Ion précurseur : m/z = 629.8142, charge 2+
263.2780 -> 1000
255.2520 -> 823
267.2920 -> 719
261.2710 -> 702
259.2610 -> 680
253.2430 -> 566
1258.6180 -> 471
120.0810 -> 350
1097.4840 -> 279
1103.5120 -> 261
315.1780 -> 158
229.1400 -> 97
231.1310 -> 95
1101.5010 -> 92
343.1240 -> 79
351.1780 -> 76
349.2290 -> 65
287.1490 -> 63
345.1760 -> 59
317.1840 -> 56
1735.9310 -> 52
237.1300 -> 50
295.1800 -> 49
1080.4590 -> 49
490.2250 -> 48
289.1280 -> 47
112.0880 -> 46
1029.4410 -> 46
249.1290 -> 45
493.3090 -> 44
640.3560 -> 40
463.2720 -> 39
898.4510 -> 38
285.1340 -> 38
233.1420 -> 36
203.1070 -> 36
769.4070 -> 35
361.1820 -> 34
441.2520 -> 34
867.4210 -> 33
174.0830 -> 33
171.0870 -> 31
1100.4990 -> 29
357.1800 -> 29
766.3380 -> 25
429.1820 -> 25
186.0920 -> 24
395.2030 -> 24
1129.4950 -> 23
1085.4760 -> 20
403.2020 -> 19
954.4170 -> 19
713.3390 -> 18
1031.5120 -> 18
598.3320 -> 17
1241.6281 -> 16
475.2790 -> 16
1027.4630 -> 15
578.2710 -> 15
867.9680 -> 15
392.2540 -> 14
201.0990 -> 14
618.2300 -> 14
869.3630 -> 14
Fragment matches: 361.1820: y3+, 490.2250: y4+, 766.3380: y6+, 392.2540: b1+, 640.3560: b3+, 769.4070: b4+, 898.4510: b5+, 475.2790: b2-H2O+, 1258.6180: p+, 112.0880: imm R-NH3, 120.0810: imm F
Top hit: [TMTpro]-STFEEEGR (prob. 90%)
Elemental formula: C47[13C]7H84N12[15N]2O20
Explained intensity: 14%
Bond coverage: 5 of 7
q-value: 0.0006
Protein: Rab3 GTPase-activating protein catalytic subunit (Rab3gap1, A0A8C2QMQ4)
Species: Cricetulus griseus
Precursor neutral mass: 1257.614 Da

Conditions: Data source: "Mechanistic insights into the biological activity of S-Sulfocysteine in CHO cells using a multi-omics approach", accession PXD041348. Sample source (organism): Cricetulus griseus. The sample: run type: fraction series; strain: CHO-K1 GS; material: cells; extract: tryptic peptides, high pH reversed-phase fraction; fraction: fraction 1. The proteins were cleaved with trypsin. The measurements were made on timsTOF Pro.